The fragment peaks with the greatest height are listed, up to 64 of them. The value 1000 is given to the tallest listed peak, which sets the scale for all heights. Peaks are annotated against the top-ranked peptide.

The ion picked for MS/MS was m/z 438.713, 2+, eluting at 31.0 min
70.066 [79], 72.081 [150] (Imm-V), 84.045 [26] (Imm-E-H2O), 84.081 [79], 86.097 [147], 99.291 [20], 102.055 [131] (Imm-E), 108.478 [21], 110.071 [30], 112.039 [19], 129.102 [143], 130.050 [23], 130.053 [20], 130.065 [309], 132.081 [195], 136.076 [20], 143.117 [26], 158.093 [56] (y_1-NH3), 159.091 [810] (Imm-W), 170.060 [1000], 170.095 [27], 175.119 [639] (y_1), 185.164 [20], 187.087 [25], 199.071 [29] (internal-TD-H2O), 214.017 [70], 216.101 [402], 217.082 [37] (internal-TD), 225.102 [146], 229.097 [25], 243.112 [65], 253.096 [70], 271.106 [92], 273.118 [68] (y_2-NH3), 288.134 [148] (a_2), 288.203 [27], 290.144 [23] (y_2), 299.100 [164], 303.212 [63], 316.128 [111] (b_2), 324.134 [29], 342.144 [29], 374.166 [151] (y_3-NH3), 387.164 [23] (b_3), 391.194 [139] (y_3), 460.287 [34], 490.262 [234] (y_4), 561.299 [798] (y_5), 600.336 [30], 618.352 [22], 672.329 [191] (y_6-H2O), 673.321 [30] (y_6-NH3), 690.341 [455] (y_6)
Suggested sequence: WEAVTDR - confident
Modifications: none | Elemental formula: C38H57N11O13 | Monoisotopic mass: 875.4137 Da | Backbone bonds with an ion: 6 of 6 | From protein: HMG box domain-containing protein (DPMN_112028, A0A9D4QPJ6) | Residues: 135-141 | Organism: Dreissena polymorpha

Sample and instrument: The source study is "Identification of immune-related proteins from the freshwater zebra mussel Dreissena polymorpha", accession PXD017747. Species sampled: Dreissena polymorpha. Enzyme: trypsin. Analysis was carried out on Q Exactive HF.